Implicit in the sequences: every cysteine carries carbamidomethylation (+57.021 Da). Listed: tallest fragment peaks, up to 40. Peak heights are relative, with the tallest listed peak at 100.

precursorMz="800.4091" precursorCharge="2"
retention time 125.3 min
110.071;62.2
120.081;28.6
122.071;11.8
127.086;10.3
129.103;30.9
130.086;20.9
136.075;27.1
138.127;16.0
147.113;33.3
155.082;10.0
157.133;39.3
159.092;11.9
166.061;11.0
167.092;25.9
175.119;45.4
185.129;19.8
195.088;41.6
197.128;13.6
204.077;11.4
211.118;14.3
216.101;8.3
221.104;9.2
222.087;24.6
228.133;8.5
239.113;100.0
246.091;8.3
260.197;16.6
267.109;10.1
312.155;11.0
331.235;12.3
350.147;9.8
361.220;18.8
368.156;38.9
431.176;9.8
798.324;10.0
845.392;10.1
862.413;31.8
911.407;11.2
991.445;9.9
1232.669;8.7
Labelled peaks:
147.113 → y1+ +K
260.197 → y2+ +L
331.235 → y3+ +A
239.113 → b2+ +TH
368.156 → b3+ +E
798.324 → b7+
911.407 → b8+ +L
129.103 → y1-H2O+
130.086 → y1-NH3+
221.104 → b2-H2O+
350.147 → b3-H2O+
211.118 → a2+
157.133 → internal-LA-CO
185.129 → internal-LA
228.133 → internal-NL
246.091 → internal-MN
267.109 → internal-HE
431.176 → internal-LDSD
110.071 → H immonium
Candidate peptides:
* THELDSDLMNLALK [firm]
Mods: none | Elemental formula: C68H114N18O24S | Calculated mass: 1598.7974 Da | Backbone bonds with an ion: 7 of 13 | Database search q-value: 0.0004 | Measured neutral mass: 1598.804 Da | Order taken from the database: T1-H2, L4-D7, M9-L11

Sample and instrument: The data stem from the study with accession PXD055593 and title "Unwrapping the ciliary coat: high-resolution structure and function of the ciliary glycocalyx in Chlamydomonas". Sample origin: Chlamydomonas reinhardtii. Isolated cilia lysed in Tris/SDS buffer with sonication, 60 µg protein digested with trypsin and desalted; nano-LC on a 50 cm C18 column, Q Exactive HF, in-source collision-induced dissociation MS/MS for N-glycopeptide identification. Experimental condition: strain: M32; genotype: wild type; material: isolated cilia. Proteolysis: trypsin. Data were collected with HCD fragmentation on Q Exactive HF.